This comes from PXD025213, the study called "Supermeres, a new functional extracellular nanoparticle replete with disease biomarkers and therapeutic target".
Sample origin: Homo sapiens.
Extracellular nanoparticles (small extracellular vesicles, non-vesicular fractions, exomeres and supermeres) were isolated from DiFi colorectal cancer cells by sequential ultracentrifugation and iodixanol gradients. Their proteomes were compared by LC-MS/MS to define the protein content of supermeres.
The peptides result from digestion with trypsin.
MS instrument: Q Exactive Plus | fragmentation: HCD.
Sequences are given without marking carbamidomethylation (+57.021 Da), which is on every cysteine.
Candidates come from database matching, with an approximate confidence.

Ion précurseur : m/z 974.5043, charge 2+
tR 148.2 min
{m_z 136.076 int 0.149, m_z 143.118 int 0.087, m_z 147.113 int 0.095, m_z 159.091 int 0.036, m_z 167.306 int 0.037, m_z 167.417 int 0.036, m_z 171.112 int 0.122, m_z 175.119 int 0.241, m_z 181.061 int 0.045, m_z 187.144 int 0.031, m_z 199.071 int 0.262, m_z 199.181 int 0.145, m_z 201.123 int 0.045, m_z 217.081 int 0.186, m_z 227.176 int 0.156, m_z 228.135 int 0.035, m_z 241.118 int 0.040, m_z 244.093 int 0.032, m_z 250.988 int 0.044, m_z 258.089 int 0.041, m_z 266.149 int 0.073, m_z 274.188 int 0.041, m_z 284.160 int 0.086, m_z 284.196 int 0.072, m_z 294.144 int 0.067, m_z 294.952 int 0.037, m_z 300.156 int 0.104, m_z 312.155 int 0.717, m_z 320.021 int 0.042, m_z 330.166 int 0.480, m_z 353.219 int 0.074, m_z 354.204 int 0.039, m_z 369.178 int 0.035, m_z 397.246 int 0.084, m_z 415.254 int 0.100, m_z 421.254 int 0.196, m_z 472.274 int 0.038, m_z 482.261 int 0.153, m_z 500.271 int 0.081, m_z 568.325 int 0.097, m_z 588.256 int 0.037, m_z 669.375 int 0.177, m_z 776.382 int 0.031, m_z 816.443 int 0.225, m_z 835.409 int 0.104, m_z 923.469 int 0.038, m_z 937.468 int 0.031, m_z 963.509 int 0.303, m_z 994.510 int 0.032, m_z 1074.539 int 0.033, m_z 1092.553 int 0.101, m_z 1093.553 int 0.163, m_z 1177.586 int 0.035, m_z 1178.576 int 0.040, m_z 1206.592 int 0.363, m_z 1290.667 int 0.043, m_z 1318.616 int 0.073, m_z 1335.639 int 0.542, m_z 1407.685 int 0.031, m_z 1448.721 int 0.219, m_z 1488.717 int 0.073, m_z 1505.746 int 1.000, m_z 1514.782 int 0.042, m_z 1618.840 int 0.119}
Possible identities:
  ESLIGLENEFFTFFVR (prob. 99%)
Modified residues: none
Precursor error: +8.3 ppm
Cleavages seen: 14 of 15
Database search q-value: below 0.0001
Protein: Protocadherin Fat 1 (FAT1, Q14517)
Neutral mass: 1946.994 Da
Fragment assignments:
143.12 → internal IG-CO
171.11 → internal IG
175.12 → y1
199.07 → b2-H2O
199.18 → internal LI-CO
201.12 → internal SL
217.08 → b2
227.18 → internal LI
244.09 → internal EN
274.19 → y2
284.20 → internal LIG
300.16 → internal GLE
312.16 → b3-H2O
330.17 → b3
421.25 → y3
472.27 → a5
482.26 → b5-H2O
500.27 → b5
568.33 → y4
669.38 → y5
816.44 → y6
963.51 → y7
1074.54 → y8-H2O
1092.55 → y8
1206.59 → y9
1318.62 → y10-NH3
1335.64 → y10
1448.72 → y11
1488.72 → y12-NH3
1505.75 → y12
1618.84 → y13